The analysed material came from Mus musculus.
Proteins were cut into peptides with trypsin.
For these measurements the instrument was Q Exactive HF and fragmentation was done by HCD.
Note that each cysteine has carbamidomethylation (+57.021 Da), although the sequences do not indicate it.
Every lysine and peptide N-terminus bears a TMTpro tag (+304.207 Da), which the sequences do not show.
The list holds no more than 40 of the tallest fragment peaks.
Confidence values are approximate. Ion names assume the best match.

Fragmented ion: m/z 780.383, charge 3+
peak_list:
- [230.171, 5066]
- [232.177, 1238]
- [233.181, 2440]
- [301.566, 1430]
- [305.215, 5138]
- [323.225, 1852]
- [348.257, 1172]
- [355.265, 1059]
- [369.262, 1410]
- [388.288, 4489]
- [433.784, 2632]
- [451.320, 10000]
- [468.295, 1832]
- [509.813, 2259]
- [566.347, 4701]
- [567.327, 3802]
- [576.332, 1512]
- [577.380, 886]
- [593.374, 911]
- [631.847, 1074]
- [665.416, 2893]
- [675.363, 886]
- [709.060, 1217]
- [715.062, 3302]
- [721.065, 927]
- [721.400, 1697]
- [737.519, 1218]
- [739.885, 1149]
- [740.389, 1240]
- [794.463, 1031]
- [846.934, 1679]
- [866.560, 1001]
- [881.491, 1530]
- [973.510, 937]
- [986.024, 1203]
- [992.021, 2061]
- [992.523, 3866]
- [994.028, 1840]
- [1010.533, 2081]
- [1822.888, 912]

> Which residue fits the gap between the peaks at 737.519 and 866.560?
Observed difference: 129.041. Matching residue: glutamate (E). Residue mass: 129.043.

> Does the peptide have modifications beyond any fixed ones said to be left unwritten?
Yes, report phosphorylation on S3 and phosphorylation on T4.

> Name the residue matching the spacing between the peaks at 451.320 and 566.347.
Here the gap is 115.027, a match for aspartate (D) with its residue mass of 115.027.

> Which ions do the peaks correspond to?
451.320 [y1 +K], 566.347 [y2 +D], 665.416 [y3 +V], 794.463 [y4 +E], 881.491 [y5 +S], 1010.533 [y6 +E], 737.519 [b1 +K], 369.262 [b1++], 866.560 [b2 +E], 433.784 [b2++], 992.523 [y6-H2O], 468.295 [b3-H3PO4++], 305.215 [cleaved tag]

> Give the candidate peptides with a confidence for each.
KES(ph)T(ph)DESEVDK
Conf.: 90%
Also possible: KES(ph)TDES(ph)EVDK, probability 10%
Same sequence; the site is what is uncertain.